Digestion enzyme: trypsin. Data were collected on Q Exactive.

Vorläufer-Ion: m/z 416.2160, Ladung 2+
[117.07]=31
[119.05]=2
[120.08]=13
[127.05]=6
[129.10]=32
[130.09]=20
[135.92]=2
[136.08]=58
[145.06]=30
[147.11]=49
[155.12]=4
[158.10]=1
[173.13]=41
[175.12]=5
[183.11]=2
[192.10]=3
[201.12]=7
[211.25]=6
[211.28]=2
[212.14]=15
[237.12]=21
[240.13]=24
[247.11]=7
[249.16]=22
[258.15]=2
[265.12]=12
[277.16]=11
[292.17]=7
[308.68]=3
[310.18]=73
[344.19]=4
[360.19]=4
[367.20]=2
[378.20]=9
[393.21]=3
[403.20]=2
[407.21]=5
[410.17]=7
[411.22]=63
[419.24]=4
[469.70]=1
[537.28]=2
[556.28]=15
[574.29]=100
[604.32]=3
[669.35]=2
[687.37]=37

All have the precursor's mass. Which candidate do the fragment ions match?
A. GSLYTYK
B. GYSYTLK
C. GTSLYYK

The answer is A, GSLYTYK.

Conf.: 0.99
Ions assigned: y1 (147.11); y2 (310.18); y3 (411.22); y4 (574.29); y5 (687.37); y5^2 (344.19); b2 (145.06); b3 (258.15); y1-H2O (129.10); y1-NH3 (130.09); y2-H2O (292.17); y3-H2O (393.21); y4-H2O (556.28); b2-H2O (127.05); b3-H2O (240.13); b4-H2O (403.20); a2 (117.07); parent-H2O^2 (407.21); int. SL-CO (173.13); int. SL-H2O (183.11); int. SL (201.12); int. YT-CO (237.12); int. YT-H2O (247.11); int. LY-CO (249.16); int. YT (265.12); int. LY (277.16); int. LYT-H2O (360.19); int. LYT (378.20); imm. Y (136.08)